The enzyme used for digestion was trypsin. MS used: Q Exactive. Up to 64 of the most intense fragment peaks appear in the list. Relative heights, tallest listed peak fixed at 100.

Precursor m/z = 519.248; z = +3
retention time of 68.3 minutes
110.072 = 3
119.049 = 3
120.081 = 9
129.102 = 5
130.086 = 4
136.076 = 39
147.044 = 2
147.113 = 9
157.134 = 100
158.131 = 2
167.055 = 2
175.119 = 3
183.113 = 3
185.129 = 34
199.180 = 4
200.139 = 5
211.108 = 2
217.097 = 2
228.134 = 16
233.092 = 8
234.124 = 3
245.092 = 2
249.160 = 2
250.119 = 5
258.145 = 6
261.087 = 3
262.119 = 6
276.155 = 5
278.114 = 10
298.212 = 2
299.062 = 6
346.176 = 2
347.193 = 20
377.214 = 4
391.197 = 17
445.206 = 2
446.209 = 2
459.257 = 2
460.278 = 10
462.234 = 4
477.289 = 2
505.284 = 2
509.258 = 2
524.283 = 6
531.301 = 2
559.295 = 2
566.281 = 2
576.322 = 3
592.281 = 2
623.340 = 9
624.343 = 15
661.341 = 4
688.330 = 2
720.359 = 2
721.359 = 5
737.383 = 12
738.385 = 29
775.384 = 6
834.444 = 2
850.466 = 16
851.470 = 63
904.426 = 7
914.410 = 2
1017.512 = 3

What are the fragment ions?
- 175.119: y1 +R
- 377.214: y3 +TT
- 524.283: y4 +F
- 661.341: y5 +H
- 775.384: y6 +N
- 904.426: y7 +E
- 1017.512: y8 +I
- 509.258: y8(2+)
- 566.281: y9(2+) +N
- 278.114: b2 +YN
- 688.330: y11-NH3(2+)
- 261.087: b2-NH3
- 250.119: a2
- 110.072: immonium H
- 120.081: immonium F
- 136.076: immonium Y

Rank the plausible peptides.
YNFNIENHFTTR, firm
Probably co-isolated: AILNYIAEK, charge 2, m/z 517.80; its peaks: y1 147.113, b2 185.129, y2 276.155, b3 298.212, y3 347.193, y4 460.278, y5 623.340, y6 737.383, y7 850.466